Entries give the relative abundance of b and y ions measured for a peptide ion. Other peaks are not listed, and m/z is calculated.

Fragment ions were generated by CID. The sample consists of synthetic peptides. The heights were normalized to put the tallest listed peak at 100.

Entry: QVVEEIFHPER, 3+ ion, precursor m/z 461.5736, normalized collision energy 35
[343.174, 2] y5++ | [399.716, 5] y6++ | [401.214, 3] y3 | [456.245, 100] b4 | [528.759, 20] y8++ | [578.293, 11] y9++

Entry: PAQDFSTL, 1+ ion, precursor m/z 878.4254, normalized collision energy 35
[297.156, 40] b3 | [412.183, 72] b4 | [467.250, 2] y4 | [559.251, 100] b5 | [582.277, 8] y5 | [646.283, 49] b6 | [710.336, 20] y6 | [747.331, 46] b7
[781.373, 4] y7

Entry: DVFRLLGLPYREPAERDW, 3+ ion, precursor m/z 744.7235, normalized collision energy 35
[476.225, 12] y3 | [518.272, 9] b4 | [529.754, 6] y8++ | [587.835, 9] b10++ | [605.268, 3] y4 | [631.356, 6] b5 | [659.812, 12] y10++ | [665.885, 16] b11++
[716.354, 100] y11++ | [730.406, 25] b12++ | [773.358, 47] y6 | [801.462, 47] b7 | [814.451, 16] b14++ | [857.949, 41] y14++ | [878.973, 50] b15++ | [902.400, 12] y7
[914.546, 41] b8 | [936.000, 6] y15++ | [957.023, 9] b16++ | [1014.537, 9] b17++

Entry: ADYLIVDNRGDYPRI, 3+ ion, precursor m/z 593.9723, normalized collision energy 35
[350.135, 10] b3 | [385.256, 3] y3 | [438.738, 3] y7++ | [463.219, 20] b4 | [495.759, 22] y8++ | [530.775, 6] b9++ | [548.319, 16] y4 | [553.273, 19] y9++
[559.285, 3] b10++ | [576.303, 37] b5 | [602.807, 40] y10++ | [616.799, 3] b11++ | [659.349, 100] y11++ | [675.371, 7] b6 | [698.331, 2] b12++ | [715.891, 18] y12++
[720.367, 5] y6 | [790.398, 3] b7 | [797.423, 28] y13++ | [854.936, 1] y14++

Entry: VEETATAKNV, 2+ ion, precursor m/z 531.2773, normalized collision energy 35
[229.118, 47] b2 | [232.129, 34] y2 | [302.177, 1] y6++ | [358.161, 15] b3 | [360.224, 35] y3 | [415.716, 4] b8++ | [417.222, 5] y8++ | [431.261, 50] y4
[459.209, 36] b4 | [472.738, 100] b9++ | [481.743, 9] y9++ | [532.309, 2] y5 | [603.346, 34] y6 | [631.293, 10] b6 | [702.330, 33] b7 | [704.394, 35] y7
[830.425, 48] b8 | [833.436, 91] y8 | [944.468, 21] b9 | [962.479, 2] y9

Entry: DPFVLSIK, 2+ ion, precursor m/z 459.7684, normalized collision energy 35
[147.113, 10] y1 | [213.087, 24] b2 | [260.197, 14] y2 | [347.229, 59] y3 | [353.729, 71] y6++ | [360.155, 75] b3 | [402.255, 71] y7++ | [559.381, 71] y5
[572.308, 30] b5 | [659.340, 5] b6 | [706.450, 100] y6 | [772.424, 2] b7 | [803.503, 1] y7

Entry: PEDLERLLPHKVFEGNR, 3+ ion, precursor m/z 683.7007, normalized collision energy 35
[227.103, 3] b2 | [311.651, 1] y5++ | [342.130, 6] b3 | [346.183, 16] y3 | [370.682, 5] b6++ | [425.233, 15] y7++ | [427.224, 8] b7++ | [455.214, 2] b4
[475.226, 10] y4 | [483.766, 8] b8++ | [493.762, 6] y8++ | [532.293, 14] b9++ | [542.288, 23] y9++ | [584.256, 6] b5 | [598.830, 2] y10++ | [600.822, 32] b10++
[622.294, 68] y5 | [655.372, 6] y11++ | [664.870, 59] b11++ | [714.404, 46] b12++ | [721.363, 100] y6 | [733.423, 17] y12++ | [740.357, 9] b6 | [787.938, 9] b13++
[797.944, 11] y13++ | [849.458, 44] y7 | [852.459, 20] b14++ | [853.441, 17] b7 | [854.486, 23] y14++ | [880.970, 2] b15++ | [912.000, 42] y15++ | [937.992, 15] b16++
[966.525, 71] b8 | [976.521, 17] y16++ | [986.517, 8] y8 | [1063.578, 3] b9 | [1083.569, 13] y9 | [1200.637, 17] b10